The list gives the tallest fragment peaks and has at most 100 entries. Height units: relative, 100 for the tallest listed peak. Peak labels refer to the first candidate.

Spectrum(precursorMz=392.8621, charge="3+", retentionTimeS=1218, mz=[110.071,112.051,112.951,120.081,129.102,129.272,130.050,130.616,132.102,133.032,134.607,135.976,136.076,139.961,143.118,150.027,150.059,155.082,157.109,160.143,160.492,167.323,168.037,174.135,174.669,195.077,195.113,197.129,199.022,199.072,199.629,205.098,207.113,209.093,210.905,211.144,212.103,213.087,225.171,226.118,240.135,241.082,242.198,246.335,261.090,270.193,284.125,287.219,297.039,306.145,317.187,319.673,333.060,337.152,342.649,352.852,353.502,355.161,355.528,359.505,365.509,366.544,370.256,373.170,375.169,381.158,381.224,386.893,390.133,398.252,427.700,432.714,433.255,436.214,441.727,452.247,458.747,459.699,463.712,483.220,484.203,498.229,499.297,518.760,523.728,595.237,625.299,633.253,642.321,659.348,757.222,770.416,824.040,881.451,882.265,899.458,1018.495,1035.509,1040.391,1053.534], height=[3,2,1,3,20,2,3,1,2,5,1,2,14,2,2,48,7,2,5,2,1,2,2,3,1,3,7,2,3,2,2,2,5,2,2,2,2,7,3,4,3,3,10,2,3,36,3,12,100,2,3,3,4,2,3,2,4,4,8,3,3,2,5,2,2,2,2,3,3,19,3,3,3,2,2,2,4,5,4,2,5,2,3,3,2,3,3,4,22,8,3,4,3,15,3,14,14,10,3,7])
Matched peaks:
y1 150.06
b3^2+ 199.63
a2 242.20
y2-17 261.09
b2 270.19
internal-EDK-18 355.16
a3 370.26
internal-EDK 373.17
y6-18^2+ 381.16
b3-17 381.22
y3-17 390.13
b3 398.25
b5-17 625.30
y5-17 633.25
b5 642.32
b6 770.42
b7-18 881.45
b7 899.46
ID: RLQEDKEQM, probability 0.99
Chemical formula: C47H81N15O18S
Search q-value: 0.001
Protein match: Plectin (PLEC, Q15149)
Protein positions: 2482-2490
Precursor neutral mass: 1175.564 Da
Order not fixed by the main ion series: R1-L2, E4-D5

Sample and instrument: Sample: Homo sapiens. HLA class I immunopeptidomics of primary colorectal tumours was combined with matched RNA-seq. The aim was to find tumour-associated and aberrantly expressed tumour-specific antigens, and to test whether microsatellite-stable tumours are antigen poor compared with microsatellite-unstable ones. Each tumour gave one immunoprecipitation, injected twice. Measurement was carried out with no protease digestion. Acquisition instrument: Orbitrap Ascend.